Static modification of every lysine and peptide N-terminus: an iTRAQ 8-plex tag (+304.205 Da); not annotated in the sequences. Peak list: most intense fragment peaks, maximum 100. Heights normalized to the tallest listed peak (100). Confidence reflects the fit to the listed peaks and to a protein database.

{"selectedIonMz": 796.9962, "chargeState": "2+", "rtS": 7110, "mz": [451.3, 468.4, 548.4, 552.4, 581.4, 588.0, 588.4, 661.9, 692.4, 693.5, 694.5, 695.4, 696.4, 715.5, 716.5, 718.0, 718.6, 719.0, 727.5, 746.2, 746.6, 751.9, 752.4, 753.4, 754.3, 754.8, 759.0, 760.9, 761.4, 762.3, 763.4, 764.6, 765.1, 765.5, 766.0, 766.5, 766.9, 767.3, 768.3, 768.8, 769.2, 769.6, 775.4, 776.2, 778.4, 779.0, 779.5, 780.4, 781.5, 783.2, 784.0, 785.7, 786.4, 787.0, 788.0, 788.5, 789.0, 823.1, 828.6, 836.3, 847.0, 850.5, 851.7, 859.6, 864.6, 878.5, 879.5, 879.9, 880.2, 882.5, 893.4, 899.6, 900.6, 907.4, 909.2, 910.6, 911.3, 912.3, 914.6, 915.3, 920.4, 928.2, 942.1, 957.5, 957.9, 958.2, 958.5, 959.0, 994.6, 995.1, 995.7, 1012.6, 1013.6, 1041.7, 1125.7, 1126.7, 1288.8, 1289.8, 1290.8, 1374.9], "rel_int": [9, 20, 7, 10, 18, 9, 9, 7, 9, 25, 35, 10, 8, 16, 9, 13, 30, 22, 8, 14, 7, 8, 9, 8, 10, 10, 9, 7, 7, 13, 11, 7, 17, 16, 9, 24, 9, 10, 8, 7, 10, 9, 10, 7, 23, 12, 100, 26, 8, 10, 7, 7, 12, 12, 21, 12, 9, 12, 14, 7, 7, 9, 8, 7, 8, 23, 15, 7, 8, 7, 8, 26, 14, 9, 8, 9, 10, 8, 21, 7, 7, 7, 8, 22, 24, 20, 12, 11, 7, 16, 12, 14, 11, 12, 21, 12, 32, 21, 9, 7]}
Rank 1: YLIALYTK
ID confidence: 99%
Modifications: only the fixed ones
Theoretical neutral mass: 1591.9799 Da
Observed mass: 1591.978 Da
Order taken from the database: none
Interpreted peaks: 451.3 [y1], 552.4 [y2], 715.5 [y3], 828.6 [y4], 899.6 [y5], 1012.6 [y6], 1125.7 [y7], 468.4 [b1], 581.4 [b2], 694.5 [b3], 765.5 [b4], 878.5 [b5], 1041.7 [b6], 994.6 [y6-H2O], 995.7 [y6-NH3], 788.0 [precursor-H2O++], 695.4 [b3 isotope], 716.5 [y3 isotope], 879.5 [b5 isotope], 900.6 [y5 isotope], 1013.6 [y6 isotope], 1126.7 [y7 isotope]

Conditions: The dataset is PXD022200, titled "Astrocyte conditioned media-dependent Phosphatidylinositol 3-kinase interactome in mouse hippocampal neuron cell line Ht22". Organism(s): Mus musculus. Sample details: strain: Ht22; material: cells; extract: PI3K p85 immunoprecipitate; mixed channels: astrocyte conditioned media x3, cell-free media x3, blocking-peptide negative control. Digestion of the proteins employed trypsin. Peptides were fragmented with CID and the spectra were recorded on Orbitrap Fusion. MS2 resolution: low (0.5 m/z tolerance).